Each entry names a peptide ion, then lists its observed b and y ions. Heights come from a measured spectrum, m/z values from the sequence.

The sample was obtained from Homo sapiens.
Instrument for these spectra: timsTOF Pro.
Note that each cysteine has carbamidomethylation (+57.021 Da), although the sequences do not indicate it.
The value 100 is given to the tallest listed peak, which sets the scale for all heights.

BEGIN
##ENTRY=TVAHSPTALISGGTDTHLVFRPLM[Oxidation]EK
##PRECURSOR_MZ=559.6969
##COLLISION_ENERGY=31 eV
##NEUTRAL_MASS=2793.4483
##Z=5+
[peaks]
276.155:29 (y2),
383.198:59 (b8++),
395.218:40 (y6++),
409.219:52 (b4),
423.191:7 (y3),
468.752:53 (y7++),
496.251:45 (b5),
496.282:53 (b10++),
518.286:14 (y8++),
574.828:50 (y9++),
593.304:14 (b6),
633.328:16 (y5),
643.358:17 (y10++),
693.882:37 (y11++),
694.352:14 (b7),
751.395:53 (y12++),
755.381:16 (b16++),
765.389:57 (b8),
789.429:12 (y6),
801.919:37 (y13++),
830.430:100 (y14++),
858.941:19 (y15++),
878.473:22 (b9),
880.452:23 (b18++),
902.457:33 (y16++),
936.497:16 (y7),
1035.566:40 (y8),
1509.754:6 (b16)
END

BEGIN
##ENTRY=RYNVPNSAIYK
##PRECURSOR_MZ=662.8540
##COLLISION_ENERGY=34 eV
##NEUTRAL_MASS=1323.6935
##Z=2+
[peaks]
310.176:63 (y2),
423.260:53 (y3),
434.215:57 (b3),
494.297:89 (y4),
533.283:37 (b4),
581.329:22 (y5),
630.336:48 (b5),
744.379:36 (b6),
792.425:44 (y7),
831.411:60 (b7),
902.448:100 (b8),
1015.532:37 (b9),
1178.595:32 (b10)
END

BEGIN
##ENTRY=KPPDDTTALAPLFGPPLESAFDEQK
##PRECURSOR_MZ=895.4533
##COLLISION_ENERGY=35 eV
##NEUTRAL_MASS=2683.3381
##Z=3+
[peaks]
404.214:45 (y3),
470.243:66 (b9++),
505.761:52 (b10++),
519.241:36 (y4),
553.262:17 (b5),
554.288:54 (b11++),
582.283:43 (y10++),
610.830:63 (b12++),
630.809:100 (y11++),
659.320:51 (y12++),
666.309:30 (y5),
684.364:50 (b13++),
712.875:86 (b14++),
732.854:45 (y13++),
737.346:18 (y6),
809.927:33 (b16++),
824.378:16 (y7),
826.394:52 (b8),
837.922:47 (y15++),
866.469:40 (b17++),
873.441:55 (y16++),
939.478:34 (b9),
953.421:7 (y8),
1010.515:76 (b10),
1016.025:42 (y19++),
1066.505:44 (y9),
1083.560:52 (b21++),
1163.558:41 (y10),
1205.594:17 (b23++),
1220.652:7 (b12),
1260.611:25 (y11),
1269.624:48 (b24++),
1317.632:40 (y12),
1367.721:17 (b13),
1424.742:7 (b14),
1464.701:42 (y13)
END

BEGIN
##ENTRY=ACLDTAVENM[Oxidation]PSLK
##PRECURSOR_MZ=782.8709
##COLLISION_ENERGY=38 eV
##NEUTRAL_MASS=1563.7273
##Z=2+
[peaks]
232.075:71 (b2),
444.282:100 (y4),
561.234:69 (b5),
632.271:57 (b6),
705.360:31 (y6),
731.339:67 (b7),
834.403:79 (y7),
860.382:65 (b8),
933.471:50 (y8),
1004.508:75 (y9),
1105.556:68 (y10),
1121.460:17 (b10),
1220.583:14 (y11)
END

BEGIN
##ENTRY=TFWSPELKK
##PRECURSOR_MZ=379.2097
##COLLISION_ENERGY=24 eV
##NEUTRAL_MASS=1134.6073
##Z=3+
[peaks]
249.123:18 (b2),
275.208:40 (y2),
307.697:100 (y5++),
351.213:59 (y6++),
388.292:43 (y3),
435.203:23 (b3),
517.334:48 (y4),
522.235:19 (b4),
614.387:78 (y5),
619.287:8 (b5),
701.419:28 (y6),
887.499:24 (y7)
END

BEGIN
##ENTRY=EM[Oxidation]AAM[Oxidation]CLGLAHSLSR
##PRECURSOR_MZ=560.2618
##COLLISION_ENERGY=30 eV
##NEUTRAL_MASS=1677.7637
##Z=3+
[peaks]
262.151:21 (y2),
277.085:32 (b2),
300.167:37 (y5++),
348.122:16 (b3),
375.235:13 (y3),
419.159:32 (b4),
420.738:66 (y8++),
462.267:37 (y4),
477.280:24 (y9++),
557.295:62 (y10++),
599.326:62 (y5),
630.813:19 (y11++),
666.332:19 (y12++),
670.363:78 (y6),
701.850:22 (y13++),
726.226:27 (b6),
783.447:20 (y7),
840.469:100 (y8),
953.553:27 (y9),
1113.583:31 (y10)
END

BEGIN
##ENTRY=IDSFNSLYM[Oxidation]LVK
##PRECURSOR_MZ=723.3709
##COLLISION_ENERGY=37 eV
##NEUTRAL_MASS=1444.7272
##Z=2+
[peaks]
229.118:100 (b2),
246.181:44 (y2),
316.150:79 (b3),
359.265:55 (y3),
506.301:26 (y4),
577.262:39 (b5),
664.294:34 (b6),
669.364:65 (y5),
782.448:46 (y6),
869.480:73 (y7),
983.523:86 (y8),
1130.591:10 (y9),
1217.623:39 (y10),
1332.650:11 (y11)
END

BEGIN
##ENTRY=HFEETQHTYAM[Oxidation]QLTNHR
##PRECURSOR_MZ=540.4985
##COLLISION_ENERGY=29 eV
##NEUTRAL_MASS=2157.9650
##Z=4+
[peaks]
285.135:27 (b2),
312.178:19 (y2),
384.709:24 (y6++),
414.177:16 (b3),
426.221:27 (y3),
455.196:21 (b7++),
505.720:53 (b8++),
527.268:90 (y4),
543.220:9 (b4),
587.252:43 (b9++),
622.770:100 (b10++),
640.353:19 (y5),
644.267:28 (b5),
694.330:25 (y11++),
696.288:27 (b11++),
768.411:9 (y6),
772.326:26 (b6),
909.385:6 (b7),
986.484:10 (y8),
1010.433:15 (b8),
1149.547:3 (y9),
1515.712:11 (y12)
END

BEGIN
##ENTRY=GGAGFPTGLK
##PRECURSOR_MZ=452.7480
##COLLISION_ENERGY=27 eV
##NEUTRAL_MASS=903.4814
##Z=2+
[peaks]
260.197:31 (y2),
317.218:37 (y3),
390.177:24 (b5),
418.266:53 (y4),
515.319:100 (y5),
645.299:41 (b8),
662.387:26 (y6),
719.409:82 (y7),
758.383:37 (b9),
790.446:18 (y8)
END

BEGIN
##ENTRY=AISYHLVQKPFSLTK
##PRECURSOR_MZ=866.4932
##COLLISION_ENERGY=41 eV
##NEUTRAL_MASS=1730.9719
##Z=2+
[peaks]
248.160:51 (y2),
272.160:76 (b3),
361.245:62 (y3),
435.224:20 (b4),
448.277:46 (y4),
572.283:82 (b5),
685.367:57 (b6),
692.398:59 (y6),
784.435:100 (b7),
820.493:49 (y7),
912.494:54 (b8),
948.551:44 (y8),
1040.589:10 (b9),
1047.620:90 (y9),
1160.704:45 (y10),
1297.763:24 (y11),
1484.826:25 (b13)
END